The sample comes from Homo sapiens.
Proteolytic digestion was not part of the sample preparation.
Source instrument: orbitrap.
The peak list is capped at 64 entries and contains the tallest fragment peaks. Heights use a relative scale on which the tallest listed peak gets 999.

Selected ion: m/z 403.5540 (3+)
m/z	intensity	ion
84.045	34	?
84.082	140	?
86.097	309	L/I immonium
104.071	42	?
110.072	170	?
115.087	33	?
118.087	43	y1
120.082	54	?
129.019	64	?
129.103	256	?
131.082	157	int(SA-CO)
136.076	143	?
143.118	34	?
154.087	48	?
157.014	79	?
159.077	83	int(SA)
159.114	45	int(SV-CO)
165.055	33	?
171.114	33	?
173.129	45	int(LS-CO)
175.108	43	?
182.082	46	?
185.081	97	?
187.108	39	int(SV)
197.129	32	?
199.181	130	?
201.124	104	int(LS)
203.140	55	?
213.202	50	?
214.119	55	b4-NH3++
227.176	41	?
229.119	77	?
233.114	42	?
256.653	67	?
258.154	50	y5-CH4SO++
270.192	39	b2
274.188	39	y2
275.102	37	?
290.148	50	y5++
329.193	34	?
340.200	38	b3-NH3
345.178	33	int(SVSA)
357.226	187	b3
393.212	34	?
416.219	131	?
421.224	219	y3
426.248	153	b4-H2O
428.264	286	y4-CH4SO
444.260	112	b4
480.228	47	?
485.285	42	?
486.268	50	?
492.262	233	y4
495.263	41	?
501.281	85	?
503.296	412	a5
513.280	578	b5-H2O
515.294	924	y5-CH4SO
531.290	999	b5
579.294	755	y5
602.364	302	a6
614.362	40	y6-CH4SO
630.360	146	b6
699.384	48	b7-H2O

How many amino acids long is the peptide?
Number of residues: 11.

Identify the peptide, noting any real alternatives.
RLSSSVSAM(ox)RV
Assignment confidence: near certain